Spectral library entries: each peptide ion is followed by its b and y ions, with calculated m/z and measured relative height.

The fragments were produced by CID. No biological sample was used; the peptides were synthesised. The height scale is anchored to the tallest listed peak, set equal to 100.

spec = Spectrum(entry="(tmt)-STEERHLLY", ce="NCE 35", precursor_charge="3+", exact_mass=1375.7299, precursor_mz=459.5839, data=[(676.3351, 1, "b4"), (598.3353, 100, "b8^2"), (547.2925, 6, "b3"), (541.7932, 83, "b7^2"), (485.2512, 25, "b6^2"), (416.7217, 1, "b5^2"), (415.7296, 9, "y6^2"), (351.2083, 2, "y5^2"), (295.1652, 5, "y2"), (182.0812, 10, "y1")])

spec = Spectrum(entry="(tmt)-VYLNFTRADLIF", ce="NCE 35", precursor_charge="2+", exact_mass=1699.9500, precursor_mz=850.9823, data=[(1422.7943, 3, "b10"), (1372.7260, 16, "y11"), (1309.7102, 2, "b9"), (1209.6626, 7, "y10"), (1096.5786, 8, "y9"), (982.5356, 4, "y8"), (967.5450, 3, "b6"), (866.4974, 6, "b5"), (835.4672, 2, "y7"), (768.4428, 73, "b11^2"), (734.4196, 1, "y6"), (719.4290, 7, "b4"), (711.9008, 32, "b10^2"), (655.3588, 100, "b9^2"), (605.3860, 6, "b3"), (597.8453, 3, "b8^2"), (562.3267, 7, "b7^2"), (548.7929, 1, "y9^2"), (492.3019, 8, "b2"), (329.2386, 8, "b1")])

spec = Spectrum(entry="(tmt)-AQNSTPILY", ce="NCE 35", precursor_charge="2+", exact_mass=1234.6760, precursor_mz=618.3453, data=[(1054.6094, 4, "b8"), (941.5254, 70, "b7"), (731.3885, 100, "b5"), (505.3021, 74, "y4"), (295.1652, 26, "y2")])

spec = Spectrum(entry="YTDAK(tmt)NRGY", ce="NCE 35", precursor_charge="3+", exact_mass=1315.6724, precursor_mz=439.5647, data=[(577.3118, 18, "y8^2"), (568.3065, 5, "b8^2"), (539.7958, 2, "b7^2"), (526.7880, 100, "y7^2"), (509.2467, 4, "y4"), (469.2745, 11, "y6^2"), (404.7238, 2, "b5^2"), (395.2037, 1, "y3"), (380.1452, 2, "b3"), (265.1183, 10, "b2")])

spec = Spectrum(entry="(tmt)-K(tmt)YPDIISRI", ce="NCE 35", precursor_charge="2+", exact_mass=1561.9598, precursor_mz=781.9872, data=[(1188.7393, 4, "b6"), (1075.6552, 2, "b5"), (976.5462, 13, "y8"), (962.5712, 100, "b4"), (813.4828, 9, "y7"), (750.4915, 19, "b2"), (716.4301, 43, "y6"), (638.3893, 4, "b7^2"), (601.4032, 94, "y5"), (594.8733, 9, "b6^2"), (587.4281, 17, "b1"), (538.3312, 9, "b5^2"), (488.3191, 19, "y4"), (481.7892, 19, "b4^2")])

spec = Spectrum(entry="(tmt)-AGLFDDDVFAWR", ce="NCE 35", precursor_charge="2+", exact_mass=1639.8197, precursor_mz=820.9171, data=[(1466.7153, 9, "b11"), (1340.6270, 14, "y11"), (1283.6055, 4, "y10"), (1280.6360, 18, "b10"), (1209.5989, 11, "b9"), (1170.5215, 19, "y9"), (1062.5305, 18, "b8"), (1023.4531, 9, "y8"), (963.4621, 87, "b7"), (908.4261, 39, "y7"), (848.4351, 41, "b6"), (793.3992, 79, "y6"), (733.4082, 58, "b5"), (678.3722, 100, "y5"), (670.8171, 5, "y11^2"), (642.3064, 4, "y10^2"), (618.3813, 10, "b4"), (585.7643, 31, "y9^2"), (579.3038, 6, "y4"), (512.2302, 2, "y8^2"), (471.3128, 17, "b3"), (432.2354, 3, "y3"), (397.2032, 1, "y6^2"), (361.1983, 2, "y2"), (358.2288, 9, "b2"), (301.2073, 10, "b1")])

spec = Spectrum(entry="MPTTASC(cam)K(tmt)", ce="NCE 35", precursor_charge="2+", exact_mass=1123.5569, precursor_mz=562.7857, data=[(993.5236, 3, "y7"), (896.4709, 20, "y6"), (795.4232, 35, "y5"), (749.2957, 4, "b7"), (694.3755, 48, "y4"), (623.3384, 100, "y3"), (589.2650, 6, "b6"), (536.3064, 52, "y2"), (502.2330, 21, "b5"), (497.2655, 71, "y7^2"), (448.7391, 13, "y6^2"), (431.1959, 16, "b4"), (398.2152, 4, "y5^2"), (376.2757, 27, "y1"), (347.6914, 5, "y4^2"), (330.1482, 15, "b3"), (229.1005, 5, "b2")])

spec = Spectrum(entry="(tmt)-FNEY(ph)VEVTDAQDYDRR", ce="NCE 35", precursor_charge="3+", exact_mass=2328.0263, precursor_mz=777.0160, data=[(1998.8208, 3, "b14"), (1720.7305, 4, "b12"), (1477.6450, 3, "b10"), (1406.6078, 18, "b9"), (1291.5809, 3, "b8"), (1238.5760, 3, "y10"), (1190.5332, 13, "b7"), (1139.5076, 4, "y9"), (1091.4648, 26, "b6"), (1077.9646, 30, "b15^2"), (1038.4600, 26, "y8"), (976.9047, 12, "y15^2"), (962.4222, 12, "b5"), (923.4330, 5, "y7"), (919.8833, 14, "y14^2"), (863.3538, 13, "b4"), (855.3620, 5, "y13^2"), (852.3959, 4, "y6"), (733.8472, 33, "y12^2"), (724.3373, 100, "y5"), (684.3129, 13, "y11^2"), (620.3242, 17, "b3"), (619.7916, 18, "y10^2"), (609.3104, 13, "y4"), (519.7336, 8, "y8^2"), (491.2816, 5, "b2"), (462.2201, 41, "y7^2"), (446.2470, 7, "y3"), (426.7016, 5, "y6^2"), (377.2386, 14, "b1"), (362.6723, 3, "y5^2"), (331.2201, 16, "y2"), (305.1588, 19, "y4^2")])

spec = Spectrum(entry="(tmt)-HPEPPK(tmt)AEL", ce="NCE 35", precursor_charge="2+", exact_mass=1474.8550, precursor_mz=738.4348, data=[(1109.6404, 100, "y8"), (1012.5876, 2, "y7"), (883.5450, 65, "y6"), (786.4922, 3, "y5"), (690.3773, 1, "b4"), (689.4395, 2, "y4"), (672.8875, 20, "b8^2"), (608.3661, 4, "b7^2"), (593.3245, 28, "b3"), (572.8476, 3, "b6^2"), (555.3239, 3, "y8^2"), (442.2762, 6, "y6^2"), (367.2291, 51, "b1")])

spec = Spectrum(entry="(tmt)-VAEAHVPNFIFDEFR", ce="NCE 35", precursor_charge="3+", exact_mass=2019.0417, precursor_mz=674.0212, data=[(1283.6418, 3, "y10"), (1184.5735, 80, "y9"), (1087.5208, 3, "y8"), (973.4778, 9, "y7"), (933.5355, 1, "b7"), (923.4723, 1, "b14^2"), (849.9381, 17, "b13^2"), (836.4828, 52, "b6"), (826.4094, 10, "y6"), (785.4168, 13, "b12^2"), (746.3726, 26, "y12^2"), (737.4144, 29, "b5"), (727.9033, 3, "b11^2"), (713.3253, 15, "y5"), (710.8541, 2, "y11^2"), (654.3691, 9, "b10^2"), (642.3246, 17, "y10^2"), (600.3555, 52, "b4"), (597.8271, 10, "b9^2"), (592.7904, 47, "y9^2"), (566.2569, 3, "y4"), (529.3184, 34, "b3"), (524.2928, 4, "b8^2"), (467.2714, 1, "b7^2"), (451.2299, 9, "y3"), (418.7450, 65, "b6^2"), (400.2757, 2, "b2"), (369.2108, 100, "b5^2"), (329.2386, 2, "b1"), (322.1874, 10, "y2")])

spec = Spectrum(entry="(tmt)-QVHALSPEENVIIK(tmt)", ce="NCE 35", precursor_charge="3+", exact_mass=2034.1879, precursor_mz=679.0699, data=[(1257.7252, 1, "y9"), (1170.6931, 3, "y8"), (944.5978, 2, "y6"), (865.5093, 12, "b6"), (830.4670, 10, "b13^2"), (815.5552, 4, "y5"), (778.4773, 7, "b5"), (773.9250, 26, "b12^2"), (717.3829, 100, "b11^2"), (701.5123, 6, "y4"), (667.8488, 17, "b10^2"), (665.3932, 2, "b4"), (629.3662, 4, "y9^2"), (610.8273, 8, "b9^2"), (602.4438, 49, "y3"), (594.3561, 3, "b3"), (585.8502, 14, "y8^2"), (546.3060, 6, "b8^2"), (489.3598, 36, "y2"), (457.2972, 1, "b2"), (433.2583, 7, "b6^2"), (389.7423, 3, "b5^2"), (376.2757, 15, "y1"), (333.2003, 3, "b4^2"), (297.6817, 3, "b3^2")])